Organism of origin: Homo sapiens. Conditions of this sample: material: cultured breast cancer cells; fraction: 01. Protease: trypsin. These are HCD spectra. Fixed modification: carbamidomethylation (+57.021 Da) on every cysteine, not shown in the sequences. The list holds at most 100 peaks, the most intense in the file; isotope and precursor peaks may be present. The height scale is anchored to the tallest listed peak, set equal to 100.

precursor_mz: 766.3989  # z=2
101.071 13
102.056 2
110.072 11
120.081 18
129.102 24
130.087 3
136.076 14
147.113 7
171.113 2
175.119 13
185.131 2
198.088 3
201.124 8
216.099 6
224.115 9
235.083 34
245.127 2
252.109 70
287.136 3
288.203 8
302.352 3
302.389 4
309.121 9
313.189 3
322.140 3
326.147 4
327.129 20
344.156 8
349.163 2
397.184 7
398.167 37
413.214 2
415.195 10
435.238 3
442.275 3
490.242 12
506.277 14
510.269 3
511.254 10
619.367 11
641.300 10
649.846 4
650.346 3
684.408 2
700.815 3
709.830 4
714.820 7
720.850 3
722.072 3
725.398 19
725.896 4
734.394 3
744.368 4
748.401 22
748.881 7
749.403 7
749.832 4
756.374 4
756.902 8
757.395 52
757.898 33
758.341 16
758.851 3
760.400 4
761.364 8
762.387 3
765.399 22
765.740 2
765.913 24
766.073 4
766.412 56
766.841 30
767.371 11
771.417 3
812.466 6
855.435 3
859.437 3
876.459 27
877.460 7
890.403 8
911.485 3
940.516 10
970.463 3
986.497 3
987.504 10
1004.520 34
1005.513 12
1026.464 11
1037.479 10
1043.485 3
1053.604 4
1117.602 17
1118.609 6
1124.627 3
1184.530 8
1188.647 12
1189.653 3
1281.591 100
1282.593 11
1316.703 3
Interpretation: QSQALQQELAM(ox)LR
Confidence: almost certain
Other possibilities: none close
Precursor error: +0.5 ppm | Protein: Serine/threonine-protein kinase MRCK gamma (CDC42BPG, Q6DT37) | Organism: Homo sapiens
Fragment annotation:
mz,ion
101.07,a1
102.06,imm E
175.12,y1
198.09,b2-18
216.10,b2
287.14,internal-SQA
288.20,y2
313.19,internal-QAL
326.15,b3-18
327.13,b3-17
344.16,b3
397.18,b4-18
398.17,b4-17
415.20,b4
435.24,y3
442.28,y4-64
506.28,y4
510.27,b5-18
511.25,b5-17
619.37,y5
649.85,y11-18^2+
650.35,y11-18^2+ isotope
684.41,y6-64
748.40,y6
749.40,y6 isotope
757.40,precursor-18^2+
757.90,precursor-18^2+ isotope
812.47,y7-64
859.44,y7-17
876.46,y7
877.46,y7 isotope
986.50,y8-18
987.50,y8-17
1004.52,y8
1053.60,y9-64
1117.60,y9
1118.61,y9 isotope
1188.65,y10
1189.65,y10 isotope
1316.70,y11
Probable co-eluting peptide: NHPFFEGVDWER, 2+, precursor 766.85. Ions: b2 252.11, b3 349.16, y3 490.24, y6 761.36, y7 890.40, y10 1281.59